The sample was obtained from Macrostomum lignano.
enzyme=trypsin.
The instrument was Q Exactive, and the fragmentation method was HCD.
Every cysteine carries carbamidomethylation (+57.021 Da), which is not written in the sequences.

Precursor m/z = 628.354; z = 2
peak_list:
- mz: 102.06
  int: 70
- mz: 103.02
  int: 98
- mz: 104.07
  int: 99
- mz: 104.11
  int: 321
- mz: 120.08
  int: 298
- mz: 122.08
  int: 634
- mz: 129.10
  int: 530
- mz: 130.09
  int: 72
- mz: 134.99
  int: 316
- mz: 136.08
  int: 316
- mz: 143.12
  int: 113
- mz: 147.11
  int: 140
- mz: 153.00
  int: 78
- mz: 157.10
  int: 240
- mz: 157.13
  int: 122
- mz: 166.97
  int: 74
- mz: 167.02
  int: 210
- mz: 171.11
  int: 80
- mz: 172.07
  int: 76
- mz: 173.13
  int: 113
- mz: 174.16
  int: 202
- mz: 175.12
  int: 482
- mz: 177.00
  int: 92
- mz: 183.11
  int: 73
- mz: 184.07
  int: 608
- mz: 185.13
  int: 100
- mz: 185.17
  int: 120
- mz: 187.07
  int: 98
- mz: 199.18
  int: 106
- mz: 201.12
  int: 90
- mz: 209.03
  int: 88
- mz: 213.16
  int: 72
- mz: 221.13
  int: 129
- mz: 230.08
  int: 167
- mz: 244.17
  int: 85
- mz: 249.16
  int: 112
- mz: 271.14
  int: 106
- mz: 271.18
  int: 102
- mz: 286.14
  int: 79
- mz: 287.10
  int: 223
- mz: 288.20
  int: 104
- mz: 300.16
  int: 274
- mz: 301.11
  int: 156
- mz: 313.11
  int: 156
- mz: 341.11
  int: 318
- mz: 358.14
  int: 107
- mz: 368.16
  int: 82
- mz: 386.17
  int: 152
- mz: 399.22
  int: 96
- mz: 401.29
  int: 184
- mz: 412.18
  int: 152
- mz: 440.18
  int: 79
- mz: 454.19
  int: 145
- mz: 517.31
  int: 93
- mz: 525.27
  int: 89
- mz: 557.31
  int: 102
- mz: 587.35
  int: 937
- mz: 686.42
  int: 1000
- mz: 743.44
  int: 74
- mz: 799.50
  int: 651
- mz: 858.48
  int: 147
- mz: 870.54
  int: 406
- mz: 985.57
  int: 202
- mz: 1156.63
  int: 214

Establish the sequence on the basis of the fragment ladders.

The neutral mass calculated from the precursor m/z 628.354 and charge 2+ is 1254.693 Da.

The y series is read from the C-terminus and starts from water plus a proton (19.018):
y1 175.12: +156.10 = R
y2 288.20: +113.08 = L/I
y3 401.29: +113.09 = L/I
y? 587.35: +186.06 = possibly W, or A + D, or E + G
y? 686.42: +99.07 = V
y? 799.50: +113.08 = L/I
y? 870.54: +71.04 = A
y? 985.57: +115.03 = D
y? 1156.63: +171.06 = possibly G + N
MH+ minus the last y ion: 99.07 = V

The b-ion series, read from the N-terminus, with a start of 1.007 (one proton):
b? 157.10: +156.09 = possibly R, or G + V
b? 271.14: +114.04 = N
b? 386.17: +115.03 = D

From b 157.10, y 1156.63 and the neutral mass: 57.02 = G

These steps get as far as VGNDALV(186.06 Da)LLR, leaving the gaps open. I and L are not distinguished.

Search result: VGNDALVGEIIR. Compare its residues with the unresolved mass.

Gap 186.06 -> GE (186.064)
Total: 1254.693 Da calculated, 1254.693 Da from the precursor.

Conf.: very strong, 99%
Peak annotations: y(6) at 686.42; y(5) at 587.35; y(7) at 799.50; a(2) at 129.10; y(1) at 175.12; y(8) at 870.54; internal DAL at 300.16; b(2) at 157.10; internal GND at 287.10; y(11) at 1156.63; y(9) at 985.57; y(3) at 401.29; internal ND at 230.08; internal NDA at 301.11; b(4) at 386.17; internal AL-CO at 157.13; internal LV-CO at 185.17; internal GNDA at 358.14; b(3) at 271.14; y(2) at 288.20; y(2)-NH3 at 271.18; internal AL at 185.13; internal DA at 187.07; internal DALV at 399.22; b(4)-H2O at 368.16; internal VGE at 286.14; b(5)-NH3 at 440.18; internal GN at 172.07; internal LV at 213.16; imm E at 102.06